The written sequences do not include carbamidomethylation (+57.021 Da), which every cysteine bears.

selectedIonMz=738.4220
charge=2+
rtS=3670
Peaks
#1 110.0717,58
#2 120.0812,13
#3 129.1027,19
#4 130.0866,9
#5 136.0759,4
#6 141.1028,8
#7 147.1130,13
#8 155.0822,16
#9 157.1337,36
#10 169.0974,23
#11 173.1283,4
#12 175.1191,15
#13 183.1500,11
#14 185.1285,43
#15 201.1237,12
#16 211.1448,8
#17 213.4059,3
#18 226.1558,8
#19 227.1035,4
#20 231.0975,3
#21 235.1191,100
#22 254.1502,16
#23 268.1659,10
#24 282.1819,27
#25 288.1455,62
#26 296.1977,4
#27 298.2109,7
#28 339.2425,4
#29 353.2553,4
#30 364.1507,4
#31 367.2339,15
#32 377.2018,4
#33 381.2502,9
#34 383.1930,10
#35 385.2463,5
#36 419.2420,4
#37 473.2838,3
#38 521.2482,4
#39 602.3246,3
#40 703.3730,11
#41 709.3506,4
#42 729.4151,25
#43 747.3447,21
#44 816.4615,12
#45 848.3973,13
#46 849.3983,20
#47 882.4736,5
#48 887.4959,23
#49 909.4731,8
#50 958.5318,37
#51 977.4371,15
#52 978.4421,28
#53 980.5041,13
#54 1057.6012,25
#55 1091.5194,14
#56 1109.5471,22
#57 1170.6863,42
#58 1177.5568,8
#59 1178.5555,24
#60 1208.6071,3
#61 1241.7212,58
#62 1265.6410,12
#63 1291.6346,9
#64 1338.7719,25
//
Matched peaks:
110.0717 → Imm-H
141.1028 → internal-PA-CO
169.0974 → internal-PA
175.1191 → y1
231.0975 → internal-TE
235.1191 → b2
282.1819 → internal-PAL
288.1455 → b3-H2O
381.2502 → internal-PALV
419.2420 → b4
473.2838 → y4
602.3246 → y5
703.3730 → y6
729.4151 → precursor-H2O²⁺
816.4615 → y7
887.4959 → y8
958.5318 → y9
1057.6012 → y10
1170.6863 → y11
1241.7212 → y12
1338.7719 → y13
Best hit: HPALVAALTEQLGR
Confidence: very strong, 99%
Mods: none
Cleavages seen: 11 of 13
From protein: ornithine aminotransferase (rocD, A0AAJ5VAC7)
Protein positions: 59-72
Measured neutral mass: 1474.829 Da
Order not shown by the fragments: Q11-G13
Likely co-fragmented peptide: AILSLETPESMQR (2+), giving b2 185.1285, b3 298.2109, b4 385.2463, y4 521.2482, y6 747.3447, y7 848.3973, y8 977.4371, y10 1177.5568

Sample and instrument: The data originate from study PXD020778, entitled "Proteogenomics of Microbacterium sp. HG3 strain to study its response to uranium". Source species: Microbacterium sp. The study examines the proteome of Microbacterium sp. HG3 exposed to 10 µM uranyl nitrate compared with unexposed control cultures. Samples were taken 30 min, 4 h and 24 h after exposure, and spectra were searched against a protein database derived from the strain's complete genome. Sample details: strain: HG3. Protease: trypsin. Instrument used: Q Exactive HF.